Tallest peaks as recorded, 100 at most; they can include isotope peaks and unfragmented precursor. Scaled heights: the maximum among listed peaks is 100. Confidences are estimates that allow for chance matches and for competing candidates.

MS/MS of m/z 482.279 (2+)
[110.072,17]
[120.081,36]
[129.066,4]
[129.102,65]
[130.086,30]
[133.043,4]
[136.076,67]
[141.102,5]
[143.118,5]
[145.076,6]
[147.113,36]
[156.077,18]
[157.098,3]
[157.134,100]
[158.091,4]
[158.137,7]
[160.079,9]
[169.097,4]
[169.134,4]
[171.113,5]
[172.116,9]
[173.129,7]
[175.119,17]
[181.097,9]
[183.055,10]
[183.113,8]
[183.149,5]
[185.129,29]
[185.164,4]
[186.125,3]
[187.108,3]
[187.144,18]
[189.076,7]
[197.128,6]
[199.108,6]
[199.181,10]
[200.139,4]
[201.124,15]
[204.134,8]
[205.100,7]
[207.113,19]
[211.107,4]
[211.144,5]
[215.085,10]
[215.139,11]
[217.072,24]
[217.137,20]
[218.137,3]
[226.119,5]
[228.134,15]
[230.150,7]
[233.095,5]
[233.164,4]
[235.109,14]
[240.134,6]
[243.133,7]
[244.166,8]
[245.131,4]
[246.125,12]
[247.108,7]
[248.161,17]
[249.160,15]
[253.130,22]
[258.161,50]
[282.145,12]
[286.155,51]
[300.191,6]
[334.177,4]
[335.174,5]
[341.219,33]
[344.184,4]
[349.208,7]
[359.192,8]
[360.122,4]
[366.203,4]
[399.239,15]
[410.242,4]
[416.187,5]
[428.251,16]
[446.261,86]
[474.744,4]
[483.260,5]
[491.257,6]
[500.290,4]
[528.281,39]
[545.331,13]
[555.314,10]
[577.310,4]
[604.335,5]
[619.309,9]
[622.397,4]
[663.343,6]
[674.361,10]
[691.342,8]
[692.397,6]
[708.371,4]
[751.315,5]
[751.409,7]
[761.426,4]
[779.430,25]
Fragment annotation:
| m/z | ion |
|---|---|
| 147.113 | y1 +K |
| 248.161 | y2 +T |
| 349.208 | y3 +T |
| 446.261 | y4 +P |
| 545.331 | y5 +V |
| 692.397 | y6 +F |
| 779.430 | y7 +S |
| 185.129 | b2 +AL |
| 129.102 | y1-H2O |
| 130.086 | y1-NH3 |
| 230.150 | y2-H2O |
| 428.251 | y4-H2O |
| 761.426 | y7-H2O |
| 500.290 | b5-H2O |
| 157.134 | a2 |
| 244.166 | a3 |
| 334.177 | int SFV |
| 120.081 | immonium F |
| 158.137 | a2 13C |
Best candidate: ALSFVPTTK (near certain, 99%)
Modified residues: none | Elemental formula: C45H74N10O13 | Matched intensity: 37% | Backbone bonds with an ion: 7 of 8 | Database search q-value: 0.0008 | Residues whose order the peaks leave open: A1-L2

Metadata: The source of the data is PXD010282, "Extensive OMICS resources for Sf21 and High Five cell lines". The study covers Spodoptera frugiperda and Trichoplusia ni. Conditions of this sample: strain: Sf21; material: cells; extract: tryptic peptides, high pH reversed-phase prefractionated; method: MaxQuant Andromeda peak list, HCD FTMS. Peptides were generated by digestion with trypsin. Charge deconvolution was applied to those fragments whose charge was readable.